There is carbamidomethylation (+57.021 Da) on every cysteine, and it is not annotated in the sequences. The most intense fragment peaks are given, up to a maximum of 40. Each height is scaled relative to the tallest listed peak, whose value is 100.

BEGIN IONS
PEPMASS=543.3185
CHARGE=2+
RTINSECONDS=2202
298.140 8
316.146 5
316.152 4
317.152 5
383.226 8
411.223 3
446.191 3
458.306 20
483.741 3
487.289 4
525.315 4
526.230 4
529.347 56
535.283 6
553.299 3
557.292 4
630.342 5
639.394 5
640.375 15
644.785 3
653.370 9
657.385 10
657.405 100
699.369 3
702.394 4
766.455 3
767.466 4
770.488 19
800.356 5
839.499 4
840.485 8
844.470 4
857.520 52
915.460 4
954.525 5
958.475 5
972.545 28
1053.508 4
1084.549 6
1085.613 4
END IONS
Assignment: LDSIQAAVLR
ID confidence: secure
Chemical formula: C47H84N14O15
Theoretical neutral mass: 1084.6241 Da
Precursor error: -1.5 ppm
Matched intensity: 73%
Cleavages seen: 7 of 9
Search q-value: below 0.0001
Measured neutral mass: 1084.622 Da
Order not fixed by the main ion series: V8-R10
Explained peaks: b(3)-H2O = 298.140, b(3) = 316.152, b(4)-H2O = 411.223, y(4) = 458.306, y(5) = 529.347, b(5) = 557.292, y(6)-NH3 = 640.375, y(6) = 657.405, b(7) = 699.369, y(7) = 770.488, y(8)-H2O = 839.499, y(8)-NH3 = 840.485, y(8) = 857.520, y(9)-H2O = 954.525, y(9) = 972.545

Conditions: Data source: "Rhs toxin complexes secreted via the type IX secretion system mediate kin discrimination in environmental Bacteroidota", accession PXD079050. Organism(s): Chryseobacterium nematophagum. Recorded for this sample: material: culture supernatant (secreted proteins); time: overnight culture; extract: TCA precipitation. The sample was digested using trypsin. The experiment used timsTOF HT as its mass spectrometer.